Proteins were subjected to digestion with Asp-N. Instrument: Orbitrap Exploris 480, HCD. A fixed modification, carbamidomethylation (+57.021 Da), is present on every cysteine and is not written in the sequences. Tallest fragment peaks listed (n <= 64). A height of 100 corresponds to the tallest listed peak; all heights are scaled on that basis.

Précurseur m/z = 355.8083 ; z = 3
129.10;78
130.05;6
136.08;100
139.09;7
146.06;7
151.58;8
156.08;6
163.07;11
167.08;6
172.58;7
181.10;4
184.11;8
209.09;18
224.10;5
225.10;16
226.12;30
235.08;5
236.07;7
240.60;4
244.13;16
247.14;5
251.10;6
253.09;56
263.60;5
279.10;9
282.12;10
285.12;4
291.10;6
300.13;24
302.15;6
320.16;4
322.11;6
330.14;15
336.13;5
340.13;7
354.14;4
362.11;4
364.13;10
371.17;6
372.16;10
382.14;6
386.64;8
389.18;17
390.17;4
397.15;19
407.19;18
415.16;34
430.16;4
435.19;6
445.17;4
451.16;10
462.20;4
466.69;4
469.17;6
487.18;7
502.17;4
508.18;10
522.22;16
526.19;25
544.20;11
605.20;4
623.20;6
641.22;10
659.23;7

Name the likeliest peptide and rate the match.
DKYDEDHSG
Probability correct: 0.99

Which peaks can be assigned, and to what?
163.07 [y2], 300.13 [y3], 415.16 [y4], 544.20 [y5], 659.23 [y6], 244.13 [b2], 407.19 [b3], 522.22 [b4], 282.12 [y3-H2O], 397.15 [y4-H2O], 526.19 [y5-H2O], 263.60 [y5-H2O^2+], 641.22 [y6-H2O], 466.69 [y8-H2O^2+], 226.12 [b2-H2O], 389.18 [b3-H2O], 390.17 [b3-NH3], 487.18 [b8-NH3^2+], 225.10 [int(HS)], 251.10 [int(YD-CO)], 253.09 [int(DH)], 279.10 [int(YD)], 322.11 [int(DHS-H2O)], 340.13 [int(DHS)], 364.13 [int(EDH-H2O)], 382.14 [int(EDH)], 469.17 [int(EDHS)], 136.08 [imm. Y]

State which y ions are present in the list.
y2, y3, y4, y5 and y6.

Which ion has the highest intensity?
The peak at m/z 136.08 is the ion imm. Y, which here means the immonium ion of tyrosine.

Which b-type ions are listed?
b2, b3 and b4.

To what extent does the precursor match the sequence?
Compared with the calculated m/z (355.8088), the error amounts to -1.5 ppm.